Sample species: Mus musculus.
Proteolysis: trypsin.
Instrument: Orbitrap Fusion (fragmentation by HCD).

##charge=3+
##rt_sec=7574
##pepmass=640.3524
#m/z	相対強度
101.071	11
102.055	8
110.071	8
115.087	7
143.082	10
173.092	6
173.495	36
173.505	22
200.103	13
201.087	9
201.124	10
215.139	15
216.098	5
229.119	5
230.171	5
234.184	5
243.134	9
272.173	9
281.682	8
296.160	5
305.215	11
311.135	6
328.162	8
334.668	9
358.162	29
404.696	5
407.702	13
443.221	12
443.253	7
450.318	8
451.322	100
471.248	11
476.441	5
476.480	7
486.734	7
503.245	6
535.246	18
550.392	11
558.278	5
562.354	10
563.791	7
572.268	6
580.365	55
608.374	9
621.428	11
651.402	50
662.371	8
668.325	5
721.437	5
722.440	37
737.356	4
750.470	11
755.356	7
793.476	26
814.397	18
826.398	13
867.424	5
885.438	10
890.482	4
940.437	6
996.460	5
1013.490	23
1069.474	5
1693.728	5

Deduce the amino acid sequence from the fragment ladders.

With m/z 640.3524 and charge 3+, the precursor has a neutral mass of 1918.035 Da.

The y series is read from the C-terminus and starts from water plus a proton (19.018):
y1 451.322: +432.304 = K(+304.21)
y2 580.365: +129.043 = E
y3 651.402: +71.037 = A
y4 722.440: +71.038 = A
y5 793.476: +71.036 = A
From the end of the y ladder to the whole peptide (MH+): 1125.57 = a gap (residues unknown)

We read the b series from the N-terminus, starting from a proton (1.007):
b2 243.134: +242.127 = perhaps E + L/I (order unknown)
b3 358.162: +115.028 = D
b4 471.248: +113.086 = L/I
b5 558.278: +87.030 = S
b7 814.397: +256.119 = maybe Q + Q
b8 885.438: +71.041 = A
b9 1013.490: +128.052 = Q

The complement of y 793.476 lies 113.08 from b 1013.490: L/I

Together the steps give (242.127 Da)DLS(256.119 Da)AQLAAAEK(tmtpro), with each open stretch written as its mass. Mass does not tell L from I, so L stands for either.

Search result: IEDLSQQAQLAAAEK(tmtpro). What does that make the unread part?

IE weighs 242.127, for the gap of 242.127.
QQ weighs 256.117, for the gap of 256.119.
Its calculated mass is 1918.033 Da, and the precursor gives 1918.035.

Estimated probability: 99%
Annotation:
101.07  immonium Q
102.06  immonium E
115.09  internal AA-CO
143.08  internal AA
173.09  internal AE-CO
200.10  internal QA
201.09  internal AE
201.12  internal LS
215.14  a2
216.10  internal SQ
229.12  internal DL
243.13  b2
281.68  y2-H2O^2
305.22  whole tag
328.16  internal QQA
358.16  b3
443.25  a4
451.32  y1
471.25  b4
558.28  b5
562.35  y2-H2O
580.37  y2
651.40  y3
668.33  b6-H2O
722.44  y4
793.48  y5
814.40  b7
867.42  b8-H2O
885.44  b8
996.46  b9-NH3
1013.49  b9